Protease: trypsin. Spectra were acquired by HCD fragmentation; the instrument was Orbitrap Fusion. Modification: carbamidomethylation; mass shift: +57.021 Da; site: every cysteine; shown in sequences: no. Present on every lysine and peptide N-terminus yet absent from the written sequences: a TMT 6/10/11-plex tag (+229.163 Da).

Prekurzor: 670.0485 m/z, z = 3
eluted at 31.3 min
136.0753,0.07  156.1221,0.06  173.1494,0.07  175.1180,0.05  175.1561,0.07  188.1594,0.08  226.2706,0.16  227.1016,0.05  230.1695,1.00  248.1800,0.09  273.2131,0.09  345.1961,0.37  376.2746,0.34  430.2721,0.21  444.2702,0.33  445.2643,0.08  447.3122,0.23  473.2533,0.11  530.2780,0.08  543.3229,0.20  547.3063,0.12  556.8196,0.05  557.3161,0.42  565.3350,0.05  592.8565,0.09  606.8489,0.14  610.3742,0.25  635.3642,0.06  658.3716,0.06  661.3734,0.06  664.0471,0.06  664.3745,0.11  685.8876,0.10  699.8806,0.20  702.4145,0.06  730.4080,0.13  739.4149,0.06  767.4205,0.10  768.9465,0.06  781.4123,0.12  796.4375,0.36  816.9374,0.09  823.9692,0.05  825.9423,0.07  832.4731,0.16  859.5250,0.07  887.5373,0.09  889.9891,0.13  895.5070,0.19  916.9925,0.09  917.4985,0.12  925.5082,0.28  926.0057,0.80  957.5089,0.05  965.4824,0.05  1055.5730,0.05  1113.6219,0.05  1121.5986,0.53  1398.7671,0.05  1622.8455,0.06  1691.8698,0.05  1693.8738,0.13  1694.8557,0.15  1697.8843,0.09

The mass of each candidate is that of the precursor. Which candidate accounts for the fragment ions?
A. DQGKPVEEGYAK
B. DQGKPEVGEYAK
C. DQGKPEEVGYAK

Chosen: B (DQGKPEVGEYAK).

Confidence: 99%
Fragment annotation:
| m/z | ion |
|---|---|
| 376.2746 | y1 |
| 447.3122 | y2 |
| 610.3742 | y3 |
| 739.4149 | y4 |
| 796.4375 | y5 |
| 895.5070 | y6 |
| 1121.5986 | y8 |
| 832.4731 | y11++ |
| 345.1961 | b1 |
| 473.2533 | b2 |
| 530.2780 | b3 |
| 887.5373 | b4 |
| 444.2702 | b4++ |
| 1113.6219 | b6 |
| 557.3161 | b6++ |
| 606.8489 | b7++ |
| 635.3642 | b8++ |
| 1398.7671 | b9 |
| 699.8806 | b9++ |
| 781.4123 | b10++ |
| 816.9374 | b11++ |
| 823.9692 | y11-NH3++ |
| 445.2643 | a2 |
| 664.0471 | p-H2O+++ |
| 664.3745 | p-NH3+++ |
| 227.1016 | int. PE |
| 136.0753 | immonium Y |
| 230.1695 | tag ion |